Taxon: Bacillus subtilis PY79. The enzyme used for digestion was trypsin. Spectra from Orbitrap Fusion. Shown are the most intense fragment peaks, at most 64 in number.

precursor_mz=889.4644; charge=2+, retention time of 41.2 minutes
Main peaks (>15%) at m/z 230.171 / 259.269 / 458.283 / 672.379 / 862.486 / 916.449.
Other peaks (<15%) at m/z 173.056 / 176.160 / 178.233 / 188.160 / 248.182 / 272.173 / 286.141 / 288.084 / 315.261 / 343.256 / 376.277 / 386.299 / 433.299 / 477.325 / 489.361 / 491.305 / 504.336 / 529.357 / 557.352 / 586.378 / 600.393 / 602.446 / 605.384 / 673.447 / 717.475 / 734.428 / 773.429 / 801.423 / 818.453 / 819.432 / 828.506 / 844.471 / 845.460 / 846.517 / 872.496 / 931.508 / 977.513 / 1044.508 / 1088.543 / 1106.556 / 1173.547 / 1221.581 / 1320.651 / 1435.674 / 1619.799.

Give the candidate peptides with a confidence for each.
(tmt)-IDVDEN(deam)QETAGK(tmt) (very strong)

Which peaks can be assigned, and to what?
230.171 (whole tag) | 458.283 (b2) | 672.379 (b4) | 916.449 (b6) | 862.486 (y6) | 376.277 (y1) | 433.299 (y2) | 315.261 (a1) | 801.423 (b5) | 504.336 (y3) | 605.384 (y4) | 343.256 (b1) | 977.513 (y7) | 845.460 (y6-17) | 734.428 (y5) | 557.352 (b3) | 844.471 (y6-18) | 1106.556 (y8) | 773.429 (a5) | 1044.508 (b7) | 529.357 (a3) | 1221.581 (y9) | 1173.547 (b8) | 1435.674 (y11) | 1088.543 (y8-18) | 1320.651 (y10)

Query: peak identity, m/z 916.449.
m/z 916.449 = b6; the first 6 residues (IDVDEN), charge 1+.